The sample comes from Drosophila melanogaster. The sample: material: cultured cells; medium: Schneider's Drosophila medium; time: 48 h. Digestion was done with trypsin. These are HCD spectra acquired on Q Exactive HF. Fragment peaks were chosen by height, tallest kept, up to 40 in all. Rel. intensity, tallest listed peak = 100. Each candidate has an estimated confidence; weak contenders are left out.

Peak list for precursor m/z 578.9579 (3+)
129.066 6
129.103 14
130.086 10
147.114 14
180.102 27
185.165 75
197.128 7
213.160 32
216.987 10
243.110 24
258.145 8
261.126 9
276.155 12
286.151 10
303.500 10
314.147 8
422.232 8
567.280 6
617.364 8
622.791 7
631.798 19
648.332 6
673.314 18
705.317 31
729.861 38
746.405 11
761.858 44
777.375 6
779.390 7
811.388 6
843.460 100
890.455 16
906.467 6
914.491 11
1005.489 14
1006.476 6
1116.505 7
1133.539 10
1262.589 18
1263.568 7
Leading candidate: LVLM(ox)EQDLERSEEK, 99%
Mods: oxidation on M4; Formula: C72H123N19O28S; Share of listed intensity explained: 63%; Backbone bonds with an ion: 11 of 13; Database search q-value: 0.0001; Order not fixed by the main ion series: R10-E12
What each peak is: {"a2": 185.17, "y12(2+)": 761.86, "y12-CH4SO(2+)": 729.86, "b2": 213.16, "y11(2+)": 705.32, "y10(2+)": 631.80, "y11-CH4SO(2+)": 673.31, "y10": 1262.59, "y7": 890.46, "y1-H2O": 129.10, "y1": 147.11, "y8": 1005.49, "y2": 276.16, "y9": 1133.54, "internal-ER": 286.15, "y1-NH3": 130.09, "internal-LM(ox)": 261.13, "y2-H2O": 258.15, "y10-H2O(2+)": 622.79, "y13-CH4SO(2+)": 779.39, "y6": 777.38, "y9(2+)": 567.28, "y13(2+)": 811.39, "y5": 648.33}
Probable second peptide in the scan: GANAPEDLTLR/2 at m/z 578.80, with b2 129.07, b3 243.11, b4 314.15, y5 617.36, y6 746.41, y7 843.46, y8 914.49